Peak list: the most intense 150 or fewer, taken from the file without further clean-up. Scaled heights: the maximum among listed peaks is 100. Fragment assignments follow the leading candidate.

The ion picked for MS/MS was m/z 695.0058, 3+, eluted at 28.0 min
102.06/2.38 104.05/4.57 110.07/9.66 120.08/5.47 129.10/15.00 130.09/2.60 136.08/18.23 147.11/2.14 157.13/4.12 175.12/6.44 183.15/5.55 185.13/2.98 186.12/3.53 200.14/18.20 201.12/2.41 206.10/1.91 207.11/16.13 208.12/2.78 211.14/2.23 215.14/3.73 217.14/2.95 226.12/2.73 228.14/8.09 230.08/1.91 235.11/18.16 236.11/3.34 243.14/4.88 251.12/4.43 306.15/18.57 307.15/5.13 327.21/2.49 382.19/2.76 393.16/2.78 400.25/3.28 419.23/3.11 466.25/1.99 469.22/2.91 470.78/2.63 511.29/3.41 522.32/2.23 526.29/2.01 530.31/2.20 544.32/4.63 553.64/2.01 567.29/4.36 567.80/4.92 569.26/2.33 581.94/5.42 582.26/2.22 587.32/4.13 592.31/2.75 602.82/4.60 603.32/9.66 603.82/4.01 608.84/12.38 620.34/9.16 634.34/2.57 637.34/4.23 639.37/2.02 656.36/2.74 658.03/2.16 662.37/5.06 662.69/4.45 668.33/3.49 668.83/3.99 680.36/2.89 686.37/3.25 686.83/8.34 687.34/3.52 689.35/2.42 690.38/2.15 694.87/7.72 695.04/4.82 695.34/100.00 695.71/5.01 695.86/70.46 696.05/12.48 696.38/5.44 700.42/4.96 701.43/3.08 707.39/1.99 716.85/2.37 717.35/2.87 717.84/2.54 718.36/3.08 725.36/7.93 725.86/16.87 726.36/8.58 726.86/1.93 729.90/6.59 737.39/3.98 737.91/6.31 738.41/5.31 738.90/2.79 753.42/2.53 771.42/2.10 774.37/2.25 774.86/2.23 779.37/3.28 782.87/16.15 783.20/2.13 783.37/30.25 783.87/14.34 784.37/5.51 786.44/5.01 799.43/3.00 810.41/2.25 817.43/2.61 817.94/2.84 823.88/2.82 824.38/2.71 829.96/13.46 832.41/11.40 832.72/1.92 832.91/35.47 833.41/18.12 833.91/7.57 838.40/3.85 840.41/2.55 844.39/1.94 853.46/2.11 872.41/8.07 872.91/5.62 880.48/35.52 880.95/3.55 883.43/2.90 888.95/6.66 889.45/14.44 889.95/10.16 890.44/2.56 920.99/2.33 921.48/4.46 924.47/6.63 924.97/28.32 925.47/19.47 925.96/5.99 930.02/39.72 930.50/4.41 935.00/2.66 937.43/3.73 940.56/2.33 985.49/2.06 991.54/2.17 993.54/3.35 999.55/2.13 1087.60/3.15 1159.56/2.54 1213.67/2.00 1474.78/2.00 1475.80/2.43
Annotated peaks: 175.12 y1 +R | 700.42 y6 | 567.29 y11^2 | 602.82 y12^2 +A | 668.33 y13^2 +M | 725.36 y14^2 +N | 782.87 y15^2 +D | 832.41 y16^2 +V | 888.95 y17^2 +L | 924.47 y18^2 +A | 235.11 b2 +AY | 306.15 b3 +A | 419.23 b4 +L | 716.85 y14-17^2 | 774.37 y15-17^2 | 823.88 y16-17^2 | 207.11 a2 | 104.05 Imm-M | 120.08 Imm-F | 136.08 Imm-Y | 208.12 a2+i | 236.11 b2+i | 307.15 b3+i | 603.32 y12^2+i | 603.82 y12^2+2i | 668.83 y13^2+i | 701.43 y6+i | 717.35 y14-17^2+i | 717.84 y14-17^2+2i | 725.86 y14^2+i | 726.36 y14^2+2i | 726.86 y14^2+3i | 783.37 y15^2+i | 783.87 y15^2+2i | 784.37 y15^2+3i | 824.38 y16-17^2+i | 832.91 y16^2+i | 833.41 y16^2+2i | 833.91 y16^2+3i | 889.45 y17^2+i | 889.95 y17^2+2i | 924.97 y18^2+i | 925.47 y18^2+2i | 925.96 y18^2+3i
Candidate sequences:
1) AYALVDNMAGGGFDANLARR picked at isotope +1 - 0.40
2) AYALVDN(+0.98)MAGGGFDANLARR - 0.35
The extra dalton could be deamidation or an isotope peak.

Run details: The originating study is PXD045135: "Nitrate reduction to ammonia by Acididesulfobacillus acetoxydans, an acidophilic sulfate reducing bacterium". Organism of origin: Acididesulfobacillus acetoxydans. Recorded for this sample: strain: DSM 29876; material: cells; medium: anoxic basal medium with glycerol and yeast extract; time: mid-exponential phase; treatment: sulfate as electron acceptor (20 mM sulfate). Peptides were produced with trypsin as the protease. Precursors were fragmented using HCD; instrument: Orbitrap Exploris 480.